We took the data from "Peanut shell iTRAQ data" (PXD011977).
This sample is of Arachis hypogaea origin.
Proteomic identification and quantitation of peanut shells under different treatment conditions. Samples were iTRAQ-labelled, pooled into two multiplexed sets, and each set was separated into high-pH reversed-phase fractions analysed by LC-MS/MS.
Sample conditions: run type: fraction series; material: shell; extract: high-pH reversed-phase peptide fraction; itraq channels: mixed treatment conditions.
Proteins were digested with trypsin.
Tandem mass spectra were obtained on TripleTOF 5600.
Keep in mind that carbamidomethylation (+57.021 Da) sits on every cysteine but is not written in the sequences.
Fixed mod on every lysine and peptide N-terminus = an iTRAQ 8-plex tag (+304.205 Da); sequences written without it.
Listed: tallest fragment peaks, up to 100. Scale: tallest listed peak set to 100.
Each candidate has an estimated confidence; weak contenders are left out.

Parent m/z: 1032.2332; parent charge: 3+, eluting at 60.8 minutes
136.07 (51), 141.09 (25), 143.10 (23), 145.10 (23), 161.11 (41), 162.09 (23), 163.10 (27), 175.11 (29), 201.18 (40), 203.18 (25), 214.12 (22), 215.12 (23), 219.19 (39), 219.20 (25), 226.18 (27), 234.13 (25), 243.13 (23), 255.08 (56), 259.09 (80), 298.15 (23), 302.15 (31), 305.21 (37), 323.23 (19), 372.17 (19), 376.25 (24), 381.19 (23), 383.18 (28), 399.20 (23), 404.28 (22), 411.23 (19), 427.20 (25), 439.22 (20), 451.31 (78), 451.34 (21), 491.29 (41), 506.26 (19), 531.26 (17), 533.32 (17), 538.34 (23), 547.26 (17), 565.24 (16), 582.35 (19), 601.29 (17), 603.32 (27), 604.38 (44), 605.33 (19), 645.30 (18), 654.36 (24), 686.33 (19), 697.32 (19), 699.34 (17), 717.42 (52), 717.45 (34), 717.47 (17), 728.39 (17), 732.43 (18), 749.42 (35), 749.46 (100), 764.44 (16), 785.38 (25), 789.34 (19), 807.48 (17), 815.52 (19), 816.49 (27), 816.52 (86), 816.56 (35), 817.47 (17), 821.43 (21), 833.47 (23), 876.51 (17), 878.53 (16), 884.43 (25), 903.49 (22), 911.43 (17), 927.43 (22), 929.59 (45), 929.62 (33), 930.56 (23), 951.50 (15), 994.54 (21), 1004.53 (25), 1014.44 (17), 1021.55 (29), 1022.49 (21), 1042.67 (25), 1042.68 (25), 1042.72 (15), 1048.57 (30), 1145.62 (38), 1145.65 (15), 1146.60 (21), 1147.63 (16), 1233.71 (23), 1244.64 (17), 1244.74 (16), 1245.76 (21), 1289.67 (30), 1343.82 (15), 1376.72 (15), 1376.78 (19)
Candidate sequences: {"ADLLVLLSDVEGLYSGPPSDPNSK": "almost certain, 99%"}
Mods: only the fixed ones
Explained intensity: 23%
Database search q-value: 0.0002
Residues whose order the peaks leave open: S8-D9, E11-Y14, S15-G16, S19-D20, P21-N22, S23-K24
Marked peaks:
538.34 → y2
749.46 → y4
951.50 → y6
1048.57 → y7
1145.62 → y8
1289.67 → y10
376.25 → b1
491.29 → b2
717.45 → b4
816.52 → b5
929.59 → b6
1042.68 → b7
1244.74 → b9
1343.82 → b10
732.43 → y4-17
136.07 → immonium Y
305.21 → cleaved tag